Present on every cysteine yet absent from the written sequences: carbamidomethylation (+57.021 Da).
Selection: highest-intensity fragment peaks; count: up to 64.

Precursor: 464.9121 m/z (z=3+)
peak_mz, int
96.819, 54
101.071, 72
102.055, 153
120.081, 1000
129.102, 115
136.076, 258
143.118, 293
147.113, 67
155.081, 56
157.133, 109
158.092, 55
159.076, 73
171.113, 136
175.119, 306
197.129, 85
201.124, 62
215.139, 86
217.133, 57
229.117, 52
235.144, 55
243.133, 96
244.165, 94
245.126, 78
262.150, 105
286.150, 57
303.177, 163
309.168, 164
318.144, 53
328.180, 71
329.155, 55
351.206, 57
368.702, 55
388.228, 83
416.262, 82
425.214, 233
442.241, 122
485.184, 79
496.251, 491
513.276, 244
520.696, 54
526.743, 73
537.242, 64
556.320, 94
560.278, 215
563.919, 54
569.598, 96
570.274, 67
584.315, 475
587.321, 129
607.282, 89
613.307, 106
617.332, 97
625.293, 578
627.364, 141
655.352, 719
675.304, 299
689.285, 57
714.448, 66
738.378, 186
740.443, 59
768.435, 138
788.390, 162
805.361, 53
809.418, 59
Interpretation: RGDIAAALEAYSR [0.99]
Modified residues: none; Molecular formula: C59H97N19O20; Neutral mass: 1391.714 Da
Explained peaks: Imm-E at 102.055; Imm-Y at 136.076; y1-NH3 at 158.092; y1 at 175.119; DI-CO internal at 201.124; LE-CO internal at 215.139; DI internal at 229.117; LE internal at 243.133; y2-NH3 at 245.126; y2 at 262.150; b7^2 at 328.180; b3 at 329.155; y3 at 425.214; b4 at 442.241; y4 at 496.251; b5 at 513.276; a6 at 556.320; b6 at 584.315; y5-H2O at 607.282; y5 at 625.293; b7 at 655.352; y6 at 738.378; a8 at 740.443; b8 at 768.435; y7 at 809.418

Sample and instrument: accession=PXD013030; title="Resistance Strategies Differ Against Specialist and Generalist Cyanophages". Recorded for this sample: organism: Synechococcus; treatment: uninfected. Peptides were produced with trypsin as the protease. Setup: Q Exactive, HCD.